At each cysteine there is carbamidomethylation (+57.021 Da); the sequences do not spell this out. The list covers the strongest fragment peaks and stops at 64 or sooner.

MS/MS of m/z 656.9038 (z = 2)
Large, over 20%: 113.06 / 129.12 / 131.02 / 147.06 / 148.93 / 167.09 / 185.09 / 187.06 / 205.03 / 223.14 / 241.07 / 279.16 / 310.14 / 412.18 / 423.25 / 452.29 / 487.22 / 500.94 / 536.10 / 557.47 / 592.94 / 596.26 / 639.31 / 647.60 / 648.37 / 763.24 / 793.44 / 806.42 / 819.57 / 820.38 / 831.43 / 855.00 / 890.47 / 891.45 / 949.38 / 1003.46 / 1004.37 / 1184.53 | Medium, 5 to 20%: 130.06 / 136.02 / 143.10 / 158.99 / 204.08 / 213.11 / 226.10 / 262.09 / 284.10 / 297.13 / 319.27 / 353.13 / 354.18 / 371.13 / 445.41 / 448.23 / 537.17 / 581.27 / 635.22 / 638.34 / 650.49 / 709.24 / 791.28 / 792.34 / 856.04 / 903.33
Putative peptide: KPGQAPVLVIYK, confident, 98%
Modified residues: none | Elemental formula: C63H105N15O15 | Calculated mass: 1311.7915 Da | Precursor mass error: +1.2 ppm | Cleavages seen: 8 of 11 | Cleavage: one end was not made by the enzyme | Stretches of unproven order: G3-A5, P6-V7
Matched peaks:
129.12 → y1-H2O
136.02 → imm(Y)
147.06 → y1
226.10 → b2
310.14 → y2
423.25 → y3
592.94 → y11^2
635.22 → y5
791.28 → b8
831.43 → y7
890.47 → b9
891.45 → b9 M+1
1003.46 → b10
1004.37 → b10 M+1
1184.53 → y11

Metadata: The sample derives from Homo sapiens. Sample conditions: material: frozen kidney biopsy tissue; extract: IgG co-immunoprecipitation (protein G beads). For digestion, trypsin was used. Note that the data were acquired on Orbitrap Fusion Lumos with HCD fragmentation. Expect fragment mass errors of up to 0.5 m/z.